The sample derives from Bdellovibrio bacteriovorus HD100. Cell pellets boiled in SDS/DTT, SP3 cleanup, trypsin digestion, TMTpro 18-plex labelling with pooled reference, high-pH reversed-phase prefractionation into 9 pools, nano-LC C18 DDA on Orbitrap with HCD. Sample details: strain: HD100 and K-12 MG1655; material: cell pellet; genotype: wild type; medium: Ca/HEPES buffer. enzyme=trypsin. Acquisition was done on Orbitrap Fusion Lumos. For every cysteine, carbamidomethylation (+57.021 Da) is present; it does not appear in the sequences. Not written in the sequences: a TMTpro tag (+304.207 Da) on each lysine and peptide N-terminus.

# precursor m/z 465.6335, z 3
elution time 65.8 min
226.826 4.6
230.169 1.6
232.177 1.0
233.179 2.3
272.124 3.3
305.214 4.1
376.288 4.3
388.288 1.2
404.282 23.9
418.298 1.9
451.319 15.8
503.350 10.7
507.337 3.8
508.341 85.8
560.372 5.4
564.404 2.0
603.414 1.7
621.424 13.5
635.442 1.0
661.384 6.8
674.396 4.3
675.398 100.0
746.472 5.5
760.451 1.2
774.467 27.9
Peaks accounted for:
mz,ion
451.319,y1 +K
508.341,y2 +G
621.424,y3 +I
404.282,b1 +V
503.350,b2 +V
560.372,b3 +G
675.398,b4 +D
774.467,b5 +V
603.414,y3-H2O
376.288,a1
746.472,a5
272.124,int(VGD)
305.214,whole tag
Plausible peptides:
- VVGDVIGK - 99%
Mods: only the fixed ones
Chemical formula: C51[13C]14H113N11[15N]4O17
Theoretical neutral mass: 1393.8790 Da
Precursor error: -0.2 ppm
Explained intensity: 90%
Bond coverage: 7 of 7
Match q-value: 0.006
Species: Bdellovibrio bacteriovorus
Measured neutral mass: 1393.879 Da
Residues whose order the peaks leave open: none